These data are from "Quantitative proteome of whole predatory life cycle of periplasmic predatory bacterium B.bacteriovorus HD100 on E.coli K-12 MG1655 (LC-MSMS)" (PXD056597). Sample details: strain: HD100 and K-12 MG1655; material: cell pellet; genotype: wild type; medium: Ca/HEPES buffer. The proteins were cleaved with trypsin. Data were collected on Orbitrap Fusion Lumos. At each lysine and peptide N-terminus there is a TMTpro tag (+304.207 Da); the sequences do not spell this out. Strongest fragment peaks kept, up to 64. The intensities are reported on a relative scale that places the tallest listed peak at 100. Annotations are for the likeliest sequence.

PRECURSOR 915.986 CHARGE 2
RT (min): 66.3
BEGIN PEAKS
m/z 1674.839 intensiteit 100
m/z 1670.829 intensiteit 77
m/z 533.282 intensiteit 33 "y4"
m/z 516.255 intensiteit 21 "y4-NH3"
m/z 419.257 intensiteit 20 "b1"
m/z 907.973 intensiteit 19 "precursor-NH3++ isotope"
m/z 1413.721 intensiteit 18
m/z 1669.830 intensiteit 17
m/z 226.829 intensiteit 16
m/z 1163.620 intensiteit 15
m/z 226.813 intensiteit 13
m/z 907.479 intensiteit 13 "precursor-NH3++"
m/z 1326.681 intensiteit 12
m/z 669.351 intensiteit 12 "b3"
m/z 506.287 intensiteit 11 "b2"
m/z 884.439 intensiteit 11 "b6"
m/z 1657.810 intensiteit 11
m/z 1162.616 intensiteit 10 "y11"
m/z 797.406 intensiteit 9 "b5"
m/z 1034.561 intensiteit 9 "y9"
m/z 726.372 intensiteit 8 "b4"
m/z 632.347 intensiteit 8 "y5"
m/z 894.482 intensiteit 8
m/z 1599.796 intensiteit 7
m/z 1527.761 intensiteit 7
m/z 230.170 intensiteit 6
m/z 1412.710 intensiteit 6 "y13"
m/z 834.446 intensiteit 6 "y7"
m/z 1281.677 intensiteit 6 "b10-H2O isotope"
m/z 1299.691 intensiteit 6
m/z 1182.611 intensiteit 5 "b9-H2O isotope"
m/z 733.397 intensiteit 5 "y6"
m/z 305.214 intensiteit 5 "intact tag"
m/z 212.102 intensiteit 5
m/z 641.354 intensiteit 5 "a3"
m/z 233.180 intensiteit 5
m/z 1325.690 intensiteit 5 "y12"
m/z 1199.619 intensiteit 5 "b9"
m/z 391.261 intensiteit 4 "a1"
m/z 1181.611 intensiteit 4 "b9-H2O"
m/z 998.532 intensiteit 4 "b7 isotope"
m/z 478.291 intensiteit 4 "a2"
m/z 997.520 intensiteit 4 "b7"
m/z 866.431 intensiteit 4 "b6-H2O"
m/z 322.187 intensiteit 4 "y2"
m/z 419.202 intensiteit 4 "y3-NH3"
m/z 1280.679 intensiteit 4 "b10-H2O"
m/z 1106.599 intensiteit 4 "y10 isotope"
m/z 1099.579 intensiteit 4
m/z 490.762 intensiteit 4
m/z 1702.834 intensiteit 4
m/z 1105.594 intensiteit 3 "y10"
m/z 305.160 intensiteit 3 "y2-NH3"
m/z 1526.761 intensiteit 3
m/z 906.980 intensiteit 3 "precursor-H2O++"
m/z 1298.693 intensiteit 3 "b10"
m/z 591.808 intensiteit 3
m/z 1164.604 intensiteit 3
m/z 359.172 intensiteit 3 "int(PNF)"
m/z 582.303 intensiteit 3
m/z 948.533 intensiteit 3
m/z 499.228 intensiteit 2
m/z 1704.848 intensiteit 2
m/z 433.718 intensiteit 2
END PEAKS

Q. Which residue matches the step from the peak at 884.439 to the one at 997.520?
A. Peak-to-peak difference 113.081; matches leucine or isoleucine (L/I), residue mass 113.084.

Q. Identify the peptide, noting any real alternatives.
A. NSYGASLTTVPNFR, 99%

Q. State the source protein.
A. DUF3570 domain-containing protein (Bd0652, Q6MQ34), residues 182 to 195.

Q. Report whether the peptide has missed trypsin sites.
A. No missed sites.

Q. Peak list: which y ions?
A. y2, y4, y5, y6, y7, y9, y10, y11, y12 and y13.

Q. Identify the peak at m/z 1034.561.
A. mz=1034.561; ion=y9; description=the last 9 residues (SLTTVPNFR), charge 1+